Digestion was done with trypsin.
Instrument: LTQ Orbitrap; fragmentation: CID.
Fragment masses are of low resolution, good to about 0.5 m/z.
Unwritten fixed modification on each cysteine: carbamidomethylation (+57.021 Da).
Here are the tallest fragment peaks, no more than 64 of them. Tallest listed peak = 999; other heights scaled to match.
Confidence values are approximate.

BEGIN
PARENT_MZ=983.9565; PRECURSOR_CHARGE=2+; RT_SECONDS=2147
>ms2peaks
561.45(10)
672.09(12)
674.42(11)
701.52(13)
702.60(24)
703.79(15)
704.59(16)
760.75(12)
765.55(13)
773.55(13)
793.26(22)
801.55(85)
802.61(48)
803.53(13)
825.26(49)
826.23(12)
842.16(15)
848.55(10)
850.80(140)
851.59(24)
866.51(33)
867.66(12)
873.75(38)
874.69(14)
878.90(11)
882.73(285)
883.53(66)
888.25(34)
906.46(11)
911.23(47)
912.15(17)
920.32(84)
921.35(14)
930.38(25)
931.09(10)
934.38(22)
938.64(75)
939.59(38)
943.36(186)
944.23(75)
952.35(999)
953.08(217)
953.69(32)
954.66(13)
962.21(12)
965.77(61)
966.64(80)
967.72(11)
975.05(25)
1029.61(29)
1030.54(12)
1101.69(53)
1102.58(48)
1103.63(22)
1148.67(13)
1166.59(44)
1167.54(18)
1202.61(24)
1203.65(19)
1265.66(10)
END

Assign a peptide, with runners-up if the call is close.
RGQTCVVHYTGM(+15.99)LEDGK
How sure: 0.99

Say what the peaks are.
702.60 = b6; 801.55 = b7; 802.61 = b7 iso1; 866.51 = y8; 867.66 = y8 iso1; 882.73 = b15++; 938.64 = b8; 939.59 = b8 iso1; 975.05 = precursor-H2O++; 1029.61 = y9; 1030.54 = y9 iso1; 1101.69 = b9; 1166.59 = y10; 1167.54 = y10 iso1; 1202.61 = b10; 1203.65 = b10 iso1